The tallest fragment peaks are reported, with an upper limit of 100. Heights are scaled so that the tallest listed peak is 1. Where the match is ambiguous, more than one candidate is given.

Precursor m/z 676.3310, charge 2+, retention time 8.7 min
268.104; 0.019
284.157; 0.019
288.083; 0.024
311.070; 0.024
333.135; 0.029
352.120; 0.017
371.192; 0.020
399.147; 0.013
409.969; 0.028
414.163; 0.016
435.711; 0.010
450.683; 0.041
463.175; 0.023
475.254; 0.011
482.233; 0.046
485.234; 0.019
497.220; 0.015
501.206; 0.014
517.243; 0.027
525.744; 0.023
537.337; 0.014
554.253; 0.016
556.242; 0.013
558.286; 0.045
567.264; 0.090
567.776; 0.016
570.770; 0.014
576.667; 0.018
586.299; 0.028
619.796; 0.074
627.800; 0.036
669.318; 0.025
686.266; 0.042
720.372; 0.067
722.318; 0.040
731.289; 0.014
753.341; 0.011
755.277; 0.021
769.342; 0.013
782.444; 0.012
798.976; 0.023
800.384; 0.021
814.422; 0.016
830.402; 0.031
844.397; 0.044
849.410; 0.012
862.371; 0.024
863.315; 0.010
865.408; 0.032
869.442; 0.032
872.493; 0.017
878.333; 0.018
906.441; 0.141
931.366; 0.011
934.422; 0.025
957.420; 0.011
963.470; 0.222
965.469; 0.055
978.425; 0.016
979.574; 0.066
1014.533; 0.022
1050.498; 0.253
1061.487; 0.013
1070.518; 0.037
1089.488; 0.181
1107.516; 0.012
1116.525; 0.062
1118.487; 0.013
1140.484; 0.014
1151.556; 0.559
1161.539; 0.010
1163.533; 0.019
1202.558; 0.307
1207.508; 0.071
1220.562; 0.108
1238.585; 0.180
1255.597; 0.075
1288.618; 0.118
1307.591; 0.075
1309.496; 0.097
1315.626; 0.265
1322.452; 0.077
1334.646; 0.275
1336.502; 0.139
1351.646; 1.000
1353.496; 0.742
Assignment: ISTSGGETEETLK
Conf.: very high, 99%
Formula: C55H94N14O25
Monoisotopic mass: 1350.6515 Da
Cleavages seen: 8 of 12
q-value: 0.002
Fragment annotation:
720.37 y6
849.41 y7
906.44 y8
963.47 y9
482.23 y9^2
1050.50 y10
525.74 y10^2
1151.56 y11
1238.59 y12
619.80 y12^2
862.37 b9
517.24 y10-NH3^2
567.26 y11-H2O^2
1220.56 y12-H2O
284.16 b3-H2O
371.19 b4-H2O
485.23 b6-H2O

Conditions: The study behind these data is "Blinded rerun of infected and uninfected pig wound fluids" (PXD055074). Organism: Sus scrofa domesticus. Recorded for this sample: material: wound fluid from dressing; time: 24 hours post infection (day 1); extract: endogenous peptides (30 kDa filtrate). Protease for the digest: trypsin. Instrument = timsTOF HT.